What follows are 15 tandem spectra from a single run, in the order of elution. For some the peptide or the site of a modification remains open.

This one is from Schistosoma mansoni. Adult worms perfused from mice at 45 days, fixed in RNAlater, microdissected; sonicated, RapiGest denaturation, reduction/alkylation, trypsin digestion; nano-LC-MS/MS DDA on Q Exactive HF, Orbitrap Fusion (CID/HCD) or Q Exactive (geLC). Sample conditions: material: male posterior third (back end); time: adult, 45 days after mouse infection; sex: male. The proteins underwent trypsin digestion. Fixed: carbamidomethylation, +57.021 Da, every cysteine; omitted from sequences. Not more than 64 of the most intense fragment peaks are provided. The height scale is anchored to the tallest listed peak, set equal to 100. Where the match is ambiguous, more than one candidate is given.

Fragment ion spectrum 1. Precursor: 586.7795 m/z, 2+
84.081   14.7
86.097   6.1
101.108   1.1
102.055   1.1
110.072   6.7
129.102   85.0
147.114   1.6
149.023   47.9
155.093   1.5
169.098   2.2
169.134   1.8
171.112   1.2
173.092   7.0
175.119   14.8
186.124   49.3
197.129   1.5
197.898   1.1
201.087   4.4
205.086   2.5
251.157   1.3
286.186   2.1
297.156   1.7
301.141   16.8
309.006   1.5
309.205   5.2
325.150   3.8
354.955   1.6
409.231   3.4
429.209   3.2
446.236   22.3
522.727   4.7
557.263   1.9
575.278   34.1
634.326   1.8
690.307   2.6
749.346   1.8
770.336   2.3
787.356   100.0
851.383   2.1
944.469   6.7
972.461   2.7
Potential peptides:
#1 AEGKPDEPSSR [0.99]
Error: -2.1 ppm
Observed mass: 1171.544 Da
Labelled peaks:
175.119 → y1
446.236 → y4
575.278 → y5
690.307 → y6
787.356 → y7
201.087 → b2
429.209 → y4-NH3
557.263 → y5-H2O
770.336 → y7-NH3
173.092 → a2
186.124 → internal GK
84.081 → imm. K-NH3
101.108 → imm. K
102.055 → imm. E

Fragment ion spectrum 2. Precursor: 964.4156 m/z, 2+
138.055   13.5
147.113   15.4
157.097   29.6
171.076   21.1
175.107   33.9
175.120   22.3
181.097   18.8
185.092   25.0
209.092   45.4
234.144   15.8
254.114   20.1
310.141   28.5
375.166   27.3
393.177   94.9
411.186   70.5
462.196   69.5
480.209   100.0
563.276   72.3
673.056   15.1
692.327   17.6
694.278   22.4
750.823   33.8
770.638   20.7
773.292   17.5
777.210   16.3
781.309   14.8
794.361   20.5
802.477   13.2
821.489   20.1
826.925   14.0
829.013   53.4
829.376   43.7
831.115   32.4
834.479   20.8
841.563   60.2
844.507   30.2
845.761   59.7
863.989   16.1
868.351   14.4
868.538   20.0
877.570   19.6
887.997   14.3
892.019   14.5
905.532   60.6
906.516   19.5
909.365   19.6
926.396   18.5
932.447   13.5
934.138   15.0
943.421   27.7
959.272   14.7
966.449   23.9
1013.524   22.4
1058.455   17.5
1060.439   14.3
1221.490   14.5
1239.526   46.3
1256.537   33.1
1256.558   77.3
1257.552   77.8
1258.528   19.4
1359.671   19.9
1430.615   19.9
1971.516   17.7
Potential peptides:
#1 (pyro)-QPTTSSSPTDNHESQNSK [0.99]
Error: -1.3 ppm
Observed mass: 1926.817 Da
Labelled peaks:
147.113 → y1
234.144 → y2
563.276 → y5
692.327 → y6
829.376 → y7
943.421 → y8
1058.455 → y9
1256.558 → y11
1430.615 → y13
209.092 → b2
310.141 → b3
411.186 → b4
926.396 → y8-NH3
1239.526 → y11-NH3
750.823 → y14-NH3^2
393.177 → b4-H2O
480.209 → b5-H2O
181.097 → a2
694.278 → internal PTDNHE
1257.552 → y11 M+1

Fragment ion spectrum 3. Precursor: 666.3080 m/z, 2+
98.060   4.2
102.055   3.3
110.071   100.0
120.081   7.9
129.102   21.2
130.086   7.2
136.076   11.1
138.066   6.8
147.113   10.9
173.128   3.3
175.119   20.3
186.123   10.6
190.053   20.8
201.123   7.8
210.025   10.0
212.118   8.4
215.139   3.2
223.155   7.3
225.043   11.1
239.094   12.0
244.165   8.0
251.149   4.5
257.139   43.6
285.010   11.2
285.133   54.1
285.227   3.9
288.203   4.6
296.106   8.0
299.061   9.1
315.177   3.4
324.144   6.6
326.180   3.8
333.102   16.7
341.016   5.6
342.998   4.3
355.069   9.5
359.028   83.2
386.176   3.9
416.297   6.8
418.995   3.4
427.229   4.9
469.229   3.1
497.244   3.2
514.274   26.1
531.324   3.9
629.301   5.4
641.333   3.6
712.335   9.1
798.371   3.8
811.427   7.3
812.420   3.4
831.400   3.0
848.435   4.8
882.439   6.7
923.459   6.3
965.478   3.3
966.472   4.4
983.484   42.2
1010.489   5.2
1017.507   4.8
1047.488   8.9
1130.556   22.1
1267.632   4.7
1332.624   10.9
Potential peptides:
#1 HFTAVM(ox)DNGPAR [0.90]
Error: -5.5 ppm
Observed mass: 1330.601 Da
Labelled peaks:
175.119 → y1
514.274 → y5
629.301 → y6
1047.488 → y10
285.133 → b2
386.176 → b3
326.180 → y3-NH3
497.244 → y5-NH3
712.335 → y7-CH4SO
882.439 → y9-CH4SO
983.484 → y10-CH4SO
1130.556 → y11-CH4SO
257.139 → a2
110.071 → imm. H
120.081 → imm. F

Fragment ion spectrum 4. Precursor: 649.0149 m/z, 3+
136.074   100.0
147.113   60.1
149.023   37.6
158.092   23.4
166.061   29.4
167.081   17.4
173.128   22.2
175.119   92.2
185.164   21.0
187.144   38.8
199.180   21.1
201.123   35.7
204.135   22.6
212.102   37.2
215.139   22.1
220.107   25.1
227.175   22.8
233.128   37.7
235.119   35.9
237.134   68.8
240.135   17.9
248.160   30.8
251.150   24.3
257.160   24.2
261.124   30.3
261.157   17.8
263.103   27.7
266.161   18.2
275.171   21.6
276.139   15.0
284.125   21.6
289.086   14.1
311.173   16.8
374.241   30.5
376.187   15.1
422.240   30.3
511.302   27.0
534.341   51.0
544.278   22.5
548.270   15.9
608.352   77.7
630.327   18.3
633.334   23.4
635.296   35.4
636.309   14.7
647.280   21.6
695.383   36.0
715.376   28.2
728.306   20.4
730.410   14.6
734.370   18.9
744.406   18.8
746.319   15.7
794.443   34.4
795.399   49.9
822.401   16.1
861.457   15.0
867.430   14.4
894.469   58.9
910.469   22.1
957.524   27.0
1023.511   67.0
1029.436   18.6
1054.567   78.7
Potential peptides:
#1 VHKPNVSEPYVSPHLNK [0.99]
Error: +0.6 ppm
Observed mass: 1944.023 Da
Labelled peaks:
147.113 → y1
261.157 → y2
374.241 → y3
511.302 → y4
608.352 → y5
695.383 → y6
794.443 → y7
957.524 → y8
1054.567 → y9
237.134 → b2
744.406 → b7-H2O
311.173 → internal PNV
544.278 → internal PYVSP
136.074 → imm. Y

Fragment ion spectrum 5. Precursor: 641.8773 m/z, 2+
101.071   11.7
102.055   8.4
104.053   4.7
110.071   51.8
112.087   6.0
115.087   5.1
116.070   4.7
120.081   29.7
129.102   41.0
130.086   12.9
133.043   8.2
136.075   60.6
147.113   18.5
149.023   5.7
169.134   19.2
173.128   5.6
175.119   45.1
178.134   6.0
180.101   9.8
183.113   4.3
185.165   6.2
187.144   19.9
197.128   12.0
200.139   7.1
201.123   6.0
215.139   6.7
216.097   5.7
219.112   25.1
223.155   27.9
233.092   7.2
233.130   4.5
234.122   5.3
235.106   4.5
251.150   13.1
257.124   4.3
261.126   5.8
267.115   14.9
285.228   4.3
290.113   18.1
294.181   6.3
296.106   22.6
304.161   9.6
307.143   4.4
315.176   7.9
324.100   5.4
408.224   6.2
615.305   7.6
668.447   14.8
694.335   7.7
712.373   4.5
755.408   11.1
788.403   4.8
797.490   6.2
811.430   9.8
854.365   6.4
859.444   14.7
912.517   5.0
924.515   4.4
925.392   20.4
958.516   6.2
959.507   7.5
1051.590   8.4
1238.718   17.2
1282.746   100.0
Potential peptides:
#1 TIRDEPVILAR [0.99]
Error: -0.3 ppm
Observed mass: 1281.740 Da
Labelled peaks:
175.119 → y1
668.447 → y6
797.490 → y7
912.517 → y8
215.139 → b2
615.305 → b5
811.430 → b7
924.515 → b8
1051.590 → y9-NH3
197.128 → b2-H2O
187.144 → a2
1282.746 → p
102.055 → imm. E
112.087 → imm. R-NH3

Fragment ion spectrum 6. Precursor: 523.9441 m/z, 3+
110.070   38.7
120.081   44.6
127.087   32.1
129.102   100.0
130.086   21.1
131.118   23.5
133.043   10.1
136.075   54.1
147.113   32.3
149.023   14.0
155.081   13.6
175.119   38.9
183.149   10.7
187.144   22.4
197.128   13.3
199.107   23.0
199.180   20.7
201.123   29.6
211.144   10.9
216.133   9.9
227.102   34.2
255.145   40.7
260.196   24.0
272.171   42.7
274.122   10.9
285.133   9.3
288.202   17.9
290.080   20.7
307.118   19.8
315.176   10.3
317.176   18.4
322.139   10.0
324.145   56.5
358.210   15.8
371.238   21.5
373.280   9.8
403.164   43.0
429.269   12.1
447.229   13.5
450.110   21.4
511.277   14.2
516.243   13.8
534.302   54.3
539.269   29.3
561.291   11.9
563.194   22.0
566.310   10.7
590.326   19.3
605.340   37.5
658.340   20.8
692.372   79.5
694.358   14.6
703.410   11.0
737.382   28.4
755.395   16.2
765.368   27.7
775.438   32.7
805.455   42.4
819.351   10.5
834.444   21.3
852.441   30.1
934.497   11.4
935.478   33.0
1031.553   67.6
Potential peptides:
#1 SKWHPEISAYVPR [0.99]
Error: +0.3 ppm
Observed mass: 1568.810 Da
Labelled peaks:
175.119 → y1
272.171 → y2
371.238 → y3
534.302 → y4
605.340 → y5
692.372 → y6
805.455 → y7
934.497 → y8
1031.553 → y9
216.133 → b2
539.269 → b4
765.368 → b6
255.145 → y2-NH3
199.107 → b2-NH3
511.277 → a4
322.139 → internal SAY
110.070 → imm. H
136.075 → imm. Y

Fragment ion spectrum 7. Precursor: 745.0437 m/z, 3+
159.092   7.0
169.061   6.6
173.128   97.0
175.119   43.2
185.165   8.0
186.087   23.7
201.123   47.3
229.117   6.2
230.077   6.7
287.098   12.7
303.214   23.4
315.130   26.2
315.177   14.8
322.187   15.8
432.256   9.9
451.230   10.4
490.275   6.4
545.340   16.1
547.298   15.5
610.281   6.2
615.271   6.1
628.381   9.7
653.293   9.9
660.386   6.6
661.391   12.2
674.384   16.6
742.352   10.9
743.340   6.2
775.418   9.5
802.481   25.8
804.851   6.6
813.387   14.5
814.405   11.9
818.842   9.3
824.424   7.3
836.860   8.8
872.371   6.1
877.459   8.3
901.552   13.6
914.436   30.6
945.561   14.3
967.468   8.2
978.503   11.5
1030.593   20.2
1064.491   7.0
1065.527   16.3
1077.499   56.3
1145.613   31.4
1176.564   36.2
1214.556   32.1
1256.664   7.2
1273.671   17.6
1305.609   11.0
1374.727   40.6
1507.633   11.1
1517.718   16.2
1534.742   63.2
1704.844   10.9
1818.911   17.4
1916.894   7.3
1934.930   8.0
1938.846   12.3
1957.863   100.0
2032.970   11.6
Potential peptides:
#1 SIVDNGLCTQDEVKEIEKR [0.99]
Error: +1.6 ppm
Observed mass: 2232.109 Da
Labelled peaks:
175.119 → y1
303.214 → y2
432.256 → y3
545.340 → y4
674.384 → y5
802.481 → y6
901.552 → y7
1030.593 → y8
1145.613 → y9
1273.671 → y10
1374.727 → y11
1534.742 → y12
824.424 → y13^2
1704.844 → y14
1818.911 → y15
967.468 → y16^2
2032.970 → y17
201.123 → b2
1256.664 → y10-NH3
1517.718 → y12-NH3
1916.894 → y16-NH3
173.128 → a2
229.117 → internal EV
230.077 → internal DN
287.098 → internal DNG

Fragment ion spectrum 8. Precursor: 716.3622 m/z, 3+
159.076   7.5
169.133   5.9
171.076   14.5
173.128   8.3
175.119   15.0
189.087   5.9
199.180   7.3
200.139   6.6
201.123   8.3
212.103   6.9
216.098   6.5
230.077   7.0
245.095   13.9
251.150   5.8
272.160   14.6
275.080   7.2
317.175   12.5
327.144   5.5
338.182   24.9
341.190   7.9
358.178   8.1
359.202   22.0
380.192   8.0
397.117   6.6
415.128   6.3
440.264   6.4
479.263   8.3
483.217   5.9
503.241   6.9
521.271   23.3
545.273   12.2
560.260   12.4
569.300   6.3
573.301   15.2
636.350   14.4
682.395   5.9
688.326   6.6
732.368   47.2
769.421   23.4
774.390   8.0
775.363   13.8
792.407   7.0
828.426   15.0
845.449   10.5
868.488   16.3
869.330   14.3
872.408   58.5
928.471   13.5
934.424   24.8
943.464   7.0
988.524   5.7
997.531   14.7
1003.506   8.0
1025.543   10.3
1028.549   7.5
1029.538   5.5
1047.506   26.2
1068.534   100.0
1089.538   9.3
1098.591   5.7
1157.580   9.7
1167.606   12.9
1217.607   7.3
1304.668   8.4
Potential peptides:
#1 STANQVEIHVPVPSDVDSPR [0.99]
Error: -0.3 ppm
Observed mass: 2146.065 Da
Labelled peaks:
175.119 → y1
359.202 → y3
573.301 → y5
688.326 → y6
775.363 → y7
872.408 → y8
1068.534 → y10
1167.606 → y11
1304.668 → y12
189.087 → b2
341.190 → y3-H2O
171.076 → b2-H2O
828.426 → b16-H2O^2
380.192 → internal EIH
479.263 → internal VEIH

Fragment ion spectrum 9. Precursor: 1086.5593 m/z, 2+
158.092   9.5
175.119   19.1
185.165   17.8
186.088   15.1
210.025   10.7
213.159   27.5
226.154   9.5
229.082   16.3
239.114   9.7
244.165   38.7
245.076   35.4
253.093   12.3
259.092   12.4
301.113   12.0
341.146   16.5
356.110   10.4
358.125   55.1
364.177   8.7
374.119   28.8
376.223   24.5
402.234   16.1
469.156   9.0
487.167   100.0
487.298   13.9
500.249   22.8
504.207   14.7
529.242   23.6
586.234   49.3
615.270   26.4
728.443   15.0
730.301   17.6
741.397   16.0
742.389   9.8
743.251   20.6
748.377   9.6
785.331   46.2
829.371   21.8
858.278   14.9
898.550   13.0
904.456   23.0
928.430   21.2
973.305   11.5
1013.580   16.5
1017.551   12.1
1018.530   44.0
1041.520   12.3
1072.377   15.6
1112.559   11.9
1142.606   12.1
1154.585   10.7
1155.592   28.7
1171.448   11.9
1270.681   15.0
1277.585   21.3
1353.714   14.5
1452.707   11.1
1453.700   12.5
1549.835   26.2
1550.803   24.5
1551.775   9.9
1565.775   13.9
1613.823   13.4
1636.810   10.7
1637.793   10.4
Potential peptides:
#1 VIYLHDYIHPNEYISAPK [0.90]
Error: -0.5 ppm
Observed mass: 2171.104 Da
Labelled peaks:
244.165 → y2
402.234 → y4
1018.530 → y9
1155.592 → y10
213.159 → b2
376.223 → b3
741.397 → b6
904.456 → b7
1017.551 → b8
1154.585 → b9
226.154 → y2-H2O
185.165 → a2
341.146 → internal PNE
504.207 → internal PNEY
529.242 → internal YLHD
Probable second peptide in the scan: NADMEPVM(ox)QEDAVQIAAVAR [z=2] - y1 175.119, b2 186.088, b3 301.113, y5 487.298, y7 728.443, y9 898.550, y10 1013.580, y12 1270.681, y15 1613.823

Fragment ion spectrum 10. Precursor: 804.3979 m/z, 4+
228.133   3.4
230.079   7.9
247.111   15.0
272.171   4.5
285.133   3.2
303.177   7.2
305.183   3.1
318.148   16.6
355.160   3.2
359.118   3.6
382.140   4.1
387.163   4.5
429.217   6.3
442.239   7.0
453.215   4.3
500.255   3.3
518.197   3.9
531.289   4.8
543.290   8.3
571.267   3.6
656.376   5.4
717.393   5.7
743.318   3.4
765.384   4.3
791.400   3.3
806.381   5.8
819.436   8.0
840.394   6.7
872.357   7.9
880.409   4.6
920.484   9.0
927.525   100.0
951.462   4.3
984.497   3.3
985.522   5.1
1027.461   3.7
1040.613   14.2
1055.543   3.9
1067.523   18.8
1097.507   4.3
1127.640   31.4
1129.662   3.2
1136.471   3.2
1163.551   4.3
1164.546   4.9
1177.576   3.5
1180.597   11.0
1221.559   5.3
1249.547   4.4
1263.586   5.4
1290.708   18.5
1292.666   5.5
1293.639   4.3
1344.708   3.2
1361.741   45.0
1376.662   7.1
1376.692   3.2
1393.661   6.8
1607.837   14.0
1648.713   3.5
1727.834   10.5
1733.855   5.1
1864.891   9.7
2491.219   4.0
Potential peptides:
#1 AVDNEPVYNQTHINLITDEQTYLTHGTK [0.90]
Error: +1.4 ppm
Observed mass: 3213.562 Da
Labelled peaks:
305.183 → y3
442.239 → y4
543.290 → y5
656.376 → y6
819.436 → y7
920.484 → y8
1177.576 → y10
1393.661 → y12
1733.855 → y15

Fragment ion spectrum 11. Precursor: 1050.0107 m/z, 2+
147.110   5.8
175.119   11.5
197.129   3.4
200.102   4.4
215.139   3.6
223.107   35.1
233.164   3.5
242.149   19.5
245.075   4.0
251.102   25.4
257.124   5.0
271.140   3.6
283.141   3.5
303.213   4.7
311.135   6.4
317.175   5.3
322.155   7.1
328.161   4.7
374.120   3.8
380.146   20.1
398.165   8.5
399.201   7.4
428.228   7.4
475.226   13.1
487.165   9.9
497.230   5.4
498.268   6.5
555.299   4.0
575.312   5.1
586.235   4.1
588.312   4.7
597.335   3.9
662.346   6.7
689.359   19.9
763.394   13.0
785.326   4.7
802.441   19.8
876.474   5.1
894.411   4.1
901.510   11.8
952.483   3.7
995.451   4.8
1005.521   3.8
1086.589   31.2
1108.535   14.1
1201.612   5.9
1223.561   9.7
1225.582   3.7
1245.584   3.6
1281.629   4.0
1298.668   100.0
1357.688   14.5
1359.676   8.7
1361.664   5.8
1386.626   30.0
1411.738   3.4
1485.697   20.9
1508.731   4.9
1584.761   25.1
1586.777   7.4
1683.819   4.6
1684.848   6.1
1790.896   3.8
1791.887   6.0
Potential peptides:
#1 IQWYFNNQEITSNSNIK [0.90]
Error: -2.4 ppm
Observed mass: 2098.007 Da
Labelled peaks:
575.312 → y5
662.346 → y6
763.394 → y7
876.474 → y8
1005.521 → y9
1361.664 → y12
1508.731 → y13
242.149 → b2
428.228 → b3

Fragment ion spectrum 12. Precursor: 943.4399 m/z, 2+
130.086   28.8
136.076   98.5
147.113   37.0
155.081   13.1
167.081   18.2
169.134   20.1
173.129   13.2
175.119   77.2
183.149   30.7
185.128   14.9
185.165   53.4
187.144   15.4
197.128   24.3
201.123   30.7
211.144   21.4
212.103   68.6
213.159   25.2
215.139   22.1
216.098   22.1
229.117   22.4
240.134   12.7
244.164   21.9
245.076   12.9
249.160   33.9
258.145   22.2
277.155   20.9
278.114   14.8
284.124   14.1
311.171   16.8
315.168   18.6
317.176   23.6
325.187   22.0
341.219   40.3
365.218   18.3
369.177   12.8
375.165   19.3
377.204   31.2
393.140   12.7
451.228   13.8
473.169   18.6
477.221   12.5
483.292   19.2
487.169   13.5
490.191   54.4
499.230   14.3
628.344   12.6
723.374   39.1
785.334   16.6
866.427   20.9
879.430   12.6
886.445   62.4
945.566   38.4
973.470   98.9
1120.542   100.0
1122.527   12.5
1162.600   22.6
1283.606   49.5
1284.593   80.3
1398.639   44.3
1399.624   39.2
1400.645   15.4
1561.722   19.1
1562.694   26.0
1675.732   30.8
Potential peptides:
#1 LPNYDYFSYGTNYLR [0.99]
Error: -1.6 ppm
Observed mass: 1884.865 Da
Labelled peaks:
175.119 → y1
723.374 → y6
886.445 → y7
973.470 → y8
1120.542 → y9
1283.606 → y10
1398.639 → y11
1561.722 → y12
1675.732 → y13
211.144 → b2
325.187 → b3
183.149 → a2
375.165 → internal PNY
393.140 → internal NYD
490.191 → internal PNYD
136.076 → imm. Y

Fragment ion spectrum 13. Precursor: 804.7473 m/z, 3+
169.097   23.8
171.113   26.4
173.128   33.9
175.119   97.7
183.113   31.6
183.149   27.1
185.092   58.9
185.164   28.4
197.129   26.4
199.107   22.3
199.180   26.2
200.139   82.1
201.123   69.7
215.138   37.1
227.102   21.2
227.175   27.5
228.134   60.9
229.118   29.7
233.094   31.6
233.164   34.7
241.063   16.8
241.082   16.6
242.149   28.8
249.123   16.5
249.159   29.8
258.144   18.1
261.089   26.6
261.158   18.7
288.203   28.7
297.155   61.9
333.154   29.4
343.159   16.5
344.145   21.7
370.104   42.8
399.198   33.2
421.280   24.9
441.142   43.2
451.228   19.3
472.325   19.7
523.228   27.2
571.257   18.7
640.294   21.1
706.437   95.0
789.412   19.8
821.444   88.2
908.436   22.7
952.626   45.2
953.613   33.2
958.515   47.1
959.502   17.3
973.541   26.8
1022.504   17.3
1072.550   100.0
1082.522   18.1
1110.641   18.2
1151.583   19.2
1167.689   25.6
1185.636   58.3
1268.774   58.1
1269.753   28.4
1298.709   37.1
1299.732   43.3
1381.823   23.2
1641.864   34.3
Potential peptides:
#1 EMTPAQIDDILLNHSEIVFAR [0.90]
Error: +1.9 ppm
Observed mass: 2411.220 Da
Labelled peaks:
175.119 → y1
821.444 → y7
958.515 → y8
1072.550 → y9
1185.636 → y10
1298.709 → y11
1641.864 → y14
261.089 → b2
233.094 → a2
297.155 → internal PAQ
344.145 → internal IDD
640.294 → internal PAQIDD

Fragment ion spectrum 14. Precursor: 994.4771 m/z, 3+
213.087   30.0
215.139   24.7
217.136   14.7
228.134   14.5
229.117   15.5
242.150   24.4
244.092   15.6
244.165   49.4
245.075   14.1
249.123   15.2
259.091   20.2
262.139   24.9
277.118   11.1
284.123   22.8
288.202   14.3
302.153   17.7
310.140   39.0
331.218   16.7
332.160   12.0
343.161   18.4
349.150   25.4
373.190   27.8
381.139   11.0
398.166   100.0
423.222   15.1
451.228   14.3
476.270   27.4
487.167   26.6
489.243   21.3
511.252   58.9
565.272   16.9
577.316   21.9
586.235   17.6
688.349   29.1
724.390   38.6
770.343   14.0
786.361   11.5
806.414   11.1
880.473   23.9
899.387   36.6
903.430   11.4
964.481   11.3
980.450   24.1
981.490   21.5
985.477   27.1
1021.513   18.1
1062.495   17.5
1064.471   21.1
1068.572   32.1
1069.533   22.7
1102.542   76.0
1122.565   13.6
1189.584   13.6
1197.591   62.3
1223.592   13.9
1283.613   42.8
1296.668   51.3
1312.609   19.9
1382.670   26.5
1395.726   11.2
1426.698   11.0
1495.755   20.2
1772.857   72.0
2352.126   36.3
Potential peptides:
#1 KPIEDDTSVMSEIVTFSPPVDDFAVDK [0.60]
Observed mass: 2980.409 Da
Labelled peaks:
262.139 → y2
1102.542 → y10
1189.584 → y11
985.477 → b9
980.450 → b18-NH3^2

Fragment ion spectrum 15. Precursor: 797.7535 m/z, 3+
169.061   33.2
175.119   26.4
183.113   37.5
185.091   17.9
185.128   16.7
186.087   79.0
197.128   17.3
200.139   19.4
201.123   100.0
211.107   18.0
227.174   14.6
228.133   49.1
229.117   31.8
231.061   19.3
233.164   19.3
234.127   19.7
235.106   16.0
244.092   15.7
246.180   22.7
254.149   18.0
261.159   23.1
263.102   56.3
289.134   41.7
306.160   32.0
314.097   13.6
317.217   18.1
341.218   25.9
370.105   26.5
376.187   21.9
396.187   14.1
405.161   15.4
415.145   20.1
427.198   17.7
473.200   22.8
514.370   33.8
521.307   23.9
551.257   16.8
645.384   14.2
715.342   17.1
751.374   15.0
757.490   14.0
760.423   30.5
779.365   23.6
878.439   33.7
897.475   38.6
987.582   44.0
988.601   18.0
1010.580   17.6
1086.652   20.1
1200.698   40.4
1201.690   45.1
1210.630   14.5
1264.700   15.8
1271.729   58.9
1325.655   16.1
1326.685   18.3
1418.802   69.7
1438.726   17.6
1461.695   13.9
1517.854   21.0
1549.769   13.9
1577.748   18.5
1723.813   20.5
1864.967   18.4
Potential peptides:
#1 GQINLLADQLDEALHDLNTAVK [0.90]
Error: -2.3 ppm
Observed mass: 2390.239 Da
Labelled peaks:
246.180 → y2
317.217 → y3
645.384 → y6
760.423 → y7
897.475 → y8
1010.580 → y9
1210.630 → y11
1325.655 → y12
1438.726 → y13
186.087 → b2
201.123 → y4-NH3^2
1549.769 → y14-NH3
169.061 → b2-NH3
396.187 → b4-NH3
341.218 → internal INL